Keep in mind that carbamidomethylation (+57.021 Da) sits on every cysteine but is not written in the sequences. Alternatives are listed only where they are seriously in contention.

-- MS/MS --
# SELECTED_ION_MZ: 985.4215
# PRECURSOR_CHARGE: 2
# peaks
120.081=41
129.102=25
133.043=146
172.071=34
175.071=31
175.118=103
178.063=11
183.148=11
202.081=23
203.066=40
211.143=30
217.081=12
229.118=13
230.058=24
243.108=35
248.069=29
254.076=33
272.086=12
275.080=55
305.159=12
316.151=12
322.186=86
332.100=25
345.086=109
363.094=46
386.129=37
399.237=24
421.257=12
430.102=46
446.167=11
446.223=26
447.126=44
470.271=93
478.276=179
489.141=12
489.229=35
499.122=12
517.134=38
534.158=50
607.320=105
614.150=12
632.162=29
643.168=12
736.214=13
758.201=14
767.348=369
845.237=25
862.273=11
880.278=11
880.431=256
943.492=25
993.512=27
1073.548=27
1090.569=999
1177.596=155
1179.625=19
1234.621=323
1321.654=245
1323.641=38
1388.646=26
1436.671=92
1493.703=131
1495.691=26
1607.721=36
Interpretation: DSCNGDSGSPLLCEGVFR
Assignment confidence: 0.99
Modifications: only the fixed ones
Molecular formula: C79H124N24O31S2
Calculated monoisotopic mass: 1968.8306 Da
Mass error: -1.1 ppm
Bond coverage: 16 of 17
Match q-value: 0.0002
Stretches of unproven order: D1-S2
Ion assignments:
  120.081 imm. F
  133.043 imm. C(cam)
  172.071 int(NG)
  175.071 a2
  175.118 y1
  183.148 int(PL-CO)
  203.066 b2
  211.143 int(PL)
  230.058 int(SC-H2O)
  248.069 int(SC)
  275.080 int(CN)
  305.159 y2-NH3
  322.186 y2
  332.100 int(CNG)
  345.086 b3-H2O
  363.094 b3
  421.257 y3
  446.167 int(CEGV)
  447.126 int(CNGD)
  478.276 y4
  517.134 b5-NH3
  534.158 b5
  607.320 y5
  632.162 b6-NH3
  736.214 b7
  767.348 y6
  862.273 b9-H2O
  880.278 b9
  880.431 y7
  993.512 y8
  1073.548 y9-NH3
  1090.569 y9
  1177.596 y10
  1234.621 y11
  1321.654 y12
  1436.671 y13
  1493.703 y14
  1607.721 y15

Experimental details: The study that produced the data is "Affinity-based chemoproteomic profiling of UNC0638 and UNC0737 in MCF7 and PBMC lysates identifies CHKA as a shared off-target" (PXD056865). Taxonomy: Homo sapiens. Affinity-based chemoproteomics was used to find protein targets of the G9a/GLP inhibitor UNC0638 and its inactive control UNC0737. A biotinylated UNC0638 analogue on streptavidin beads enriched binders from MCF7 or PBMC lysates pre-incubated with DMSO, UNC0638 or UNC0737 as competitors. Experimental condition: strain: peripheral blood mononuclear cells; material: whole cell lysate; extract: affinity pull-down on immobilised UNC0965 (biotinylated UNC0638). The protein sample was treated with trypsin for digestion. Instrument = Q Exactive. The peak lists were processed by MaxQuant, which moves fragments of known charge to their 1+ m/z.